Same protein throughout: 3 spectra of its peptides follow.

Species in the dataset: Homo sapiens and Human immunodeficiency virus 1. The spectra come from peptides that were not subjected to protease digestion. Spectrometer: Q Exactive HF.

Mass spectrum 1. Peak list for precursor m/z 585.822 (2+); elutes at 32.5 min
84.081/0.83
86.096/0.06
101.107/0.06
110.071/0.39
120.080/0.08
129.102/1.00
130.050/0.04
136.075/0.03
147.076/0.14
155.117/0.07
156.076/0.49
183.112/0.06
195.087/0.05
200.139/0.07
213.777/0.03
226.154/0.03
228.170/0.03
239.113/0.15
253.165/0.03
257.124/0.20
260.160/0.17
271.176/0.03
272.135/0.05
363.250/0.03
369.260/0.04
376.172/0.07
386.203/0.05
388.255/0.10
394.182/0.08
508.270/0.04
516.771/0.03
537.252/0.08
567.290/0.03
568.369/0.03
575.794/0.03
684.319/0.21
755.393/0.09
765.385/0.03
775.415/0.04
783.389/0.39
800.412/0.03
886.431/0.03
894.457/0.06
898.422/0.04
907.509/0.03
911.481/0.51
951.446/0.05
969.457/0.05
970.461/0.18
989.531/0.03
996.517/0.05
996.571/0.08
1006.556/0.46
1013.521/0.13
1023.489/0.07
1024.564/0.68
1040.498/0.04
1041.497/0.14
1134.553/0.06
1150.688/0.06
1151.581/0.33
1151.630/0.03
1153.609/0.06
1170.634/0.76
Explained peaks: 147.076 (y1), 260.160 (y2), 388.255 (y3), 272.135 (b2), 537.252 (b4), 684.319 (b5), 783.389 (b6), 911.481 (b7), 1024.564 (b8), 130.050 (y1-17), 996.517 (y8-18), 894.457 (b7-17), 1006.556 (b8-18), 755.393 (a6), 996.571 (a8), 1170.634 (prec), 84.081 (imm K-17), 86.096 (imm L/I), 101.107 (imm K), 110.071 (imm H), 120.080 (imm F)
Top hit: RDQHFVKIQ (confidence 99%)

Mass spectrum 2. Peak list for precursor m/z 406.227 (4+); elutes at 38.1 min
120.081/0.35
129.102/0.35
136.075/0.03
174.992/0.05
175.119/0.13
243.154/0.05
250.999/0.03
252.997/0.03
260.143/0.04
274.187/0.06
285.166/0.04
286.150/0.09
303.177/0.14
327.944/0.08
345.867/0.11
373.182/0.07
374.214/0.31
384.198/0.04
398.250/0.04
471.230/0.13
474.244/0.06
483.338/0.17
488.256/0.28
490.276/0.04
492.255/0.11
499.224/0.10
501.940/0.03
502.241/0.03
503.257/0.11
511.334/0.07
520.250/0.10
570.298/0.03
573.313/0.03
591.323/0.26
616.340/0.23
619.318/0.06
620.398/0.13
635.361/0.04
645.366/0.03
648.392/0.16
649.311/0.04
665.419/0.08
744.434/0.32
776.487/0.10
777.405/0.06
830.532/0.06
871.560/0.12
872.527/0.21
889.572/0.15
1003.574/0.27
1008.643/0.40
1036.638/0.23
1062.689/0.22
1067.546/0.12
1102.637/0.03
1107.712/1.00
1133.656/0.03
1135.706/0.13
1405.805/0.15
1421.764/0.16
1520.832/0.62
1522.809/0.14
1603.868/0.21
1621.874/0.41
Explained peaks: 274.187 (y2), 503.257 (y4), 616.340 (y5), 744.434 (y6), 872.527 (y7), 1003.574 (y8), 1102.637 (y9), 1405.805 (y11), 1520.832 (y12), 373.182 (b3), 520.250 (b4), 619.318 (b5), 502.241 (b4-18), 492.255 (a4), 591.323 (a5), 1621.874 (prec), 120.081 (imm F)
Top hit: TDRFVMKKLNDRV (confidence 99%)

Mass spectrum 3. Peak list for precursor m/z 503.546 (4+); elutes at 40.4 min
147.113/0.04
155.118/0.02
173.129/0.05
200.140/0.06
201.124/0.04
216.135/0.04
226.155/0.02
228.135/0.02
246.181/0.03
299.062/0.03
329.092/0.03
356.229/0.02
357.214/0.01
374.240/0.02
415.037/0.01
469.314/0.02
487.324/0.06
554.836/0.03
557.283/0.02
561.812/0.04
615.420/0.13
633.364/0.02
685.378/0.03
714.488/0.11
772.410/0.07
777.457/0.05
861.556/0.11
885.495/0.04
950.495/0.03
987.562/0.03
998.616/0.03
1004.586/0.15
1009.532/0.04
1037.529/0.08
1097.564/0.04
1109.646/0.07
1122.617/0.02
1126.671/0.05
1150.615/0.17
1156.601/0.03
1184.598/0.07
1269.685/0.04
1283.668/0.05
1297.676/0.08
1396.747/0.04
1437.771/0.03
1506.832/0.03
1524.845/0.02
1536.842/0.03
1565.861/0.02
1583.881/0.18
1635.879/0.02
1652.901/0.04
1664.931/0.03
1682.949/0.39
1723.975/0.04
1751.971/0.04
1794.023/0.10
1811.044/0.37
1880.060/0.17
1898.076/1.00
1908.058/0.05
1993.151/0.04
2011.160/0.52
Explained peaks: 147.113 (y1), 246.181 (y2), 374.240 (y3), 487.324 (y4), 615.420 (y5), 714.488 (y6), 861.556 (y7), 998.616 (y8), 1126.671 (y9), 1583.881 (y12), 1682.949 (y13), 1811.044 (y14), 1898.076 (y15), 633.364 (y15(3+)), 201.124 (b2), 885.495 (b7), 1150.615 (b9), 1297.676 (b10), 1396.747 (b11), 1524.845 (b12), 356.229 (y3-18), 357.214 (y3-17), 469.314 (y4-18), 1109.646 (y9-17), 1565.861 (y12-18), 1664.931 (y13-18), 1794.023 (y14-17), 1880.060 (y15-18), 1506.832 (b12-18), 173.129 (a2), 1122.617 (a9), 1269.685 (a10), 2011.160 (prec), 200.140 (internal-QV-28), 216.135 (internal-SK), 228.135 (internal-QV), 557.283 (internal-VWRD)
Top hit: LSKVWRDQHFVKIQVK (confidence 99%)

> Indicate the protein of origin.
Transferrin receptor protein 1 (TFRC, P02786, Homo sapiens).

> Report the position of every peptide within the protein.
LSKVWRDQHFVKIQVK (178-193), RDQHFVKIQ (183-191), TDRFVMKKLNDRV (666-678).

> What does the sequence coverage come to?
29 of 760 residues (4%).